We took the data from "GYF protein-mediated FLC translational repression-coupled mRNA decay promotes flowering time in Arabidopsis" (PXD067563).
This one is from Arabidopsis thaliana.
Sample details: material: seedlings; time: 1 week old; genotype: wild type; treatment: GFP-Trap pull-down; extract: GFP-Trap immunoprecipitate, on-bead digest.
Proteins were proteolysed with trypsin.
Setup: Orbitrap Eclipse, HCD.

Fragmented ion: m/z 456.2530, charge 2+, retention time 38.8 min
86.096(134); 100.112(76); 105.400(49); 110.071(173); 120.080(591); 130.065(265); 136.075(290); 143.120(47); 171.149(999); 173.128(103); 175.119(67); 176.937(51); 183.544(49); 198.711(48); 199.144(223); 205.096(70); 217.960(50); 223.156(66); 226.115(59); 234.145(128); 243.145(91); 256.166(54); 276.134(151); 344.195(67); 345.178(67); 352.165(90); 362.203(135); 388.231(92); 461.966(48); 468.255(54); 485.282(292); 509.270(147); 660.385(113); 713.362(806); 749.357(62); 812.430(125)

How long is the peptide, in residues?
8 amino acid residues.

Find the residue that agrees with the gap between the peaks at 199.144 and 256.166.
The match is glycine (G): gap 57.022, residue mass 57.021.

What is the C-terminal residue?
K, lysine.

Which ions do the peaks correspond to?
234.145 y2+ +SK, 362.203 y3+ +Q, 509.270 y4+ +F, 713.362 y6+ +GF, 812.430 y7+ +V, 199.144 b2+ +VV, 256.166 b3+ +G, 344.195 y3-H2O+, 345.178 y3-NH3+, 171.149 a2+, 205.096 int. GF, 276.134 int. FQ, 352.165 int. GFF, 120.080 imm. F

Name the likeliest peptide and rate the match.
VVGFFQSK 0.99

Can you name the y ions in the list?
y2, y3, y4, y6 and y7.